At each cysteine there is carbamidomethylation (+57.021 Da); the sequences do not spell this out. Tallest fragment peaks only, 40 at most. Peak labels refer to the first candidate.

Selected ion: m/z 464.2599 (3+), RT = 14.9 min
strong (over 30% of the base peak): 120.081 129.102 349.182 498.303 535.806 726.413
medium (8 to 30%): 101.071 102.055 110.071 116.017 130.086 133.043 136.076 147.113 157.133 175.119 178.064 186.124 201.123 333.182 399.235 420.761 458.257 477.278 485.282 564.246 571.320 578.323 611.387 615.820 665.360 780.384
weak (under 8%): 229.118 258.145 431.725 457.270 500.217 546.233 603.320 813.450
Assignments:
y1	175.12
y3	349.18
y4	477.28
y5	578.32
y6	665.36
y6++	333.18
y7	780.38
b3	399.24
b4	498.30
b5	611.39
b6	726.41
b7	813.45
parent-H2O+++	458.26
E immonium	102.06
Possible identities: {"RLEVLDSTKSSR": "very strong"}
Mods: none | Chemical formula: C57H103N19O21 | Precursor error: +0.2 ppm | Share of listed intensity explained: 36% | Backbone bonds with an ion: 8 of 11 | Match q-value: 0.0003

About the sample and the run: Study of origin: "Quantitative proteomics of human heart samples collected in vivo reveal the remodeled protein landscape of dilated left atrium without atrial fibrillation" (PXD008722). The specimen is from Homo sapiens. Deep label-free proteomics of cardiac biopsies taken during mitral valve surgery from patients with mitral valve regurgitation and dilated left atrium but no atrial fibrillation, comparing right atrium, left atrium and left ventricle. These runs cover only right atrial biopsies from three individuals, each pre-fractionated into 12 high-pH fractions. Conditions of this sample: material: right atrium biopsy; clinical group: mitral valve regurgitation; fraction: 10. The digestion used trypsin. Fragmentation was carried out by HCD, with Q Exactive as the instrument.